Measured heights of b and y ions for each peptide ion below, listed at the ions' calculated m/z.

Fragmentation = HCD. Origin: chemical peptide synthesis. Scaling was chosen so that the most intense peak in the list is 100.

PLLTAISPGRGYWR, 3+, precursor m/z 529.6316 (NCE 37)
<pre>
175.119, int 39 (y1)
211.144, int 61 (b2)
324.228, int 6 (b3)
361.198, int 3 (y2)
425.276, int 1 (b4)
446.233, int 11 (y7++)
489.749, int 12 (y8++)
496.313, int 1 (b5)
524.262, int 1 (y3)
546.291, int 15 (y9++)
581.283, int 7 (y4)
581.809, int 30 (y10++)
632.333, int 76 (y11++)
688.875, int 100 (y12++)
745.417, int 43 (y13++)
794.406, int 1 (y6)
891.458, int 4 (y7)
978.490, int 4 (y8)
1091.574, int 1 (y9)
1162.612, int 1 (y10)
1263.659, int 1 (y11)
</pre>

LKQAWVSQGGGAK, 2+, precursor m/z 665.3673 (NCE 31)
<pre>
147.113, int 32 (y1)
242.186, int 59 (b2)
275.171, int 9 (y3)
332.193, int 25 (y4)
370.245, int 45 (b3)
389.214, int 24 (y5)
441.282, int 18 (b4)
517.273, int 11 (y6)
544.778, int 4 (y11++)
604.305, int 84 (y7)
608.825, int 49 (y12++)
627.361, int 8 (b5)
703.373, int 71 (y8)
726.430, int 12 (b6)
889.453, int 78 (y9)
960.490, int 100 (y10)
1088.548, int 97 (y11)
</pre>

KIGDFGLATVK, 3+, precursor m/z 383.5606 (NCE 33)
<pre>
147.113, int 43 (y1)
174.118, int 1 (y3++)
242.186, int 3 (b2)
246.181, int 23 (y2)
266.179, int 3 (y5++)
299.208, int 4 (b3)
347.229, int 21 (y3)
368.224, int 8 (y7++)
401.727, int 51 (b8++)
414.235, int 36 (b4)
418.266, int 53 (y4)
531.350, int 8 (y5)
561.303, int 7 (b5)
588.372, int 11 (y6)
618.325, int 21 (b6)
731.409, int 3 (b7)
802.446, int 100 (b8)
</pre>

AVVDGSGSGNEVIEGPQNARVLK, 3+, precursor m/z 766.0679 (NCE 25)
<pre>
147.113, int 1 (y1)
171.113, int 41 (b2)
260.197, int 1 (y2)
270.181, int 11 (b3)
359.265, int 1 (y3)
385.208, int 5 (b4)
442.230, int 1 (b5)
463.283, int 1 (y8++)
491.793, int 4 (y9++)
529.262, int 3 (b6)
556.315, int 2 (y10++)
586.283, int 1 (b7)
612.857, int 2 (y11++)
662.391, int 2 (y12++)
673.315, int 1 (b8)
726.912, int 1 (y13++)
783.934, int 2 (y14++)
812.444, int 13 (y15++)
855.960, int 10 (y16++)
884.471, int 38 (y17++)
927.987, int 20 (y18++)
956.498, int 66 (y19++)
982.579, int 6 (y9)
1014.011, int 100 (y20++)
1063.545, int 57 (y21++)
1111.622, int 4 (y10)
1224.706, int 4 (y11)
</pre>

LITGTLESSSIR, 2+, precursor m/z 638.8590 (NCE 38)
<pre>
175.119, int 22 (y1)
227.175, int 27 (b2)
288.203, int 4 (y2)
328.223, int 2 (b3)
375.235, int 6 (y3)
385.245, int 1 (b4)
396.217, int 1 (y7++)
462.267, int 11 (y4)
486.292, int 1 (b5)
549.299, int 51 (y5)
678.342, int 40 (y6)
791.426, int 27 (y7)
892.473, int 14 (y8)
949.495, int 38 (y9)
989.515, int 1 (b10)
1050.543, int 100 (y10)
1163.627, int 4 (y11)
</pre>

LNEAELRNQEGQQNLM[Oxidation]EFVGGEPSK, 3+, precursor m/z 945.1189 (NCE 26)
<pre>
147.113, int 8 (y1)
228.134, int 41 (b2)
234.145, int 8 (y2)
331.198, int 100 (y3)
357.177, int 23 (b3)
428.214, int 10 (b4)
460.240, int 5 (y4)
470.746, int 1 (b8++)
517.262, int 15 (y5)
534.775, int 3 (b9++)
548.753, int 6 (y10++)
557.257, int 9 (b5)
574.283, int 79 (y6)
599.297, int 6 (b10++)
605.295, int 9 (y11++)
627.807, int 5 (b11++)
662.316, int 1 (y12++)
670.341, int 3 (b6)
673.352, int 35 (y7)
691.837, int 12 (b12++)
726.345, int 8 (y13++)
755.866, int 16 (b13++)
790.375, int 7 (y14++)
812.887, int 19 (b14++)
818.885, int 4 (y15++)
820.420, int 32 (y8)
826.442, int 16 (b7)
869.429, int 21 (b15++)
883.407, int 3 (y16++)
940.485, int 11 (b8)
942.947, int 3 (b16++)
949.463, int 36 (y9)
1007.468, int 5 (b17++)
1068.543, int 17 (b9)
1081.003, int 3 (b18++)
1082.508, int 8 (y19++)
1096.498, int 40 (y10)
1130.537, int 5 (b19++)
1139.050, int 8 (y20++)
1197.586, int 26 (b10)
1203.571, int 8 (y21++)
1209.582, int 17 (y11)
1239.090, int 12 (y22++)
1254.607, int 11 (b11)
1303.611, int 11 (y23++)
1323.625, int 18 (y12)
1360.633, int 3 (y24++)
1382.666, int 18 (b12)
1451.683, int 6 (y13)
1510.724, int 8 (b13)
1624.767, int 4 (b14)
1636.764, int 2 (y15)
1737.851, int 2 (b15)
</pre>

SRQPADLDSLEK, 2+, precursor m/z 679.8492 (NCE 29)
<pre>
147.113, int 58 (y1)
244.140, int 16 (b2)
276.155, int 50 (y2)
372.199, int 21 (b3)
384.704, int 8 (b7++)
389.239, int 13 (y3)
442.217, int 15 (b8++)
476.271, int 62 (y4)
485.733, int 27 (b9++)
540.289, int 15 (b5)
542.275, int 4 (b10++)
558.283, int 2 (y10++)
591.298, int 9 (y5)
606.796, int 2 (b11++)
655.316, int 95 (b6)
704.383, int 37 (y6)
768.400, int 17 (b7)
819.409, int 6 (y7)
883.427, int 100 (b8)
970.459, int 65 (b9)
987.499, int 27 (y9)
1083.543, int 56 (b10)
1115.558, int 5 (y10)
1212.585, int 74 (b11)
</pre>